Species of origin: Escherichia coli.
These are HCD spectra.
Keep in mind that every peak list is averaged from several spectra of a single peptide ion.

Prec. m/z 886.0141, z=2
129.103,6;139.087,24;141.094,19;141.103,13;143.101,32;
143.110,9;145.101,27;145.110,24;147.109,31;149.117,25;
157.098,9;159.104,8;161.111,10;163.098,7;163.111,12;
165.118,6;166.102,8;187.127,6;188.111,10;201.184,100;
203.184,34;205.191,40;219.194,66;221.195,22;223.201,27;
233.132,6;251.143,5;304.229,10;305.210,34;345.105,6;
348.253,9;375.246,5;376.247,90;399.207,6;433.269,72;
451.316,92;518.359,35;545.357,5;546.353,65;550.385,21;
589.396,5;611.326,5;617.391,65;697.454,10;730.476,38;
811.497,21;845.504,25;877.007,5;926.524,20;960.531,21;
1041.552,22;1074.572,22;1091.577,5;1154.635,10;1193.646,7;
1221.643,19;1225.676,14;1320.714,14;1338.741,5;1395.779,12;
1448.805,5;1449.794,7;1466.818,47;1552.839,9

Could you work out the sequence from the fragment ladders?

Charge 2+ and m/z 886.0141 put the neutral mass of the precursor at 1770.014 Da.

From a start of water plus a proton (19.018), the y ions read from the C-terminal end:
y1 451.316: +432.298 = K(+304.21)
y2 550.385: +99.069 = V
y3 697.454: +147.069 = F
y4 811.497: +114.043 = N
y5 926.524: +115.027 = D
y6 1041.552: +115.028 = a mass that would fit D
y7 1154.635: +113.083 = L/I
y8 1225.676: +71.041 = A
y9 1338.741: +113.065 = L/I
y10 1395.779: +57.038 = G
The whole peptide (MH+) lies 375.24 above the last y ion, matching A with the terminal +304.21

With a proton (1.007) as the starting point, the b ladder from the N-terminus reads:
b1 376.247: +375.240 = A with the terminal +304.21
b2 433.269: +57.022 = G
b3 546.353: +113.084 = L/I
b4 617.391: +71.038 = A
b5 730.476: +113.085 = L/I
b6 845.504: +115.028 = a mass that would fit D
b7 960.531: +115.027 = D
b8 1074.572: +114.041 = N
b9 1221.643: +147.071 = F
b10 1320.714: +99.071 = V
Step from the final b ion to the whole peptide (MH+ - H2O): 432.30 = K(+304.21)

These singly charged ions give only part of the sequence: [iTRAQ8plex]-AGLAL(115.028 Da)DNFVK[iTRAQ8plex]. L stands for leucine or isoleucine, which have the same mass.

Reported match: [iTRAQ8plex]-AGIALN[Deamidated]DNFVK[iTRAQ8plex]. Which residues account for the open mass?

- N[Deamidated]: calculated 115.027, observed 115.028
Whole peptide: calculated 1770.014 Da, measured 1770.014.

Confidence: 99%
Fragment matches: tag ion (305.21) | int(N[Deamidated]DN) (345.11) | a1 (348.25) | b1 (376.25) | b2 (433.27) | y1 (451.32) | a3 (518.36) | b3 (546.35) | y2 (550.39) | a4 (589.40) | b4 (617.39) | y3 (697.45) | b5 (730.48) | y4 (811.50) | b6 (845.50) | parent-H2O^2 (877.01) | y5 (926.52) | b7 (960.53) | y6 (1041.55) | b8 (1074.57) | y7 (1154.64) | a9 (1193.65) | b9 (1221.64) | y8 (1225.68) | b10 (1320.71) | y9 (1338.74) | y10 (1395.78)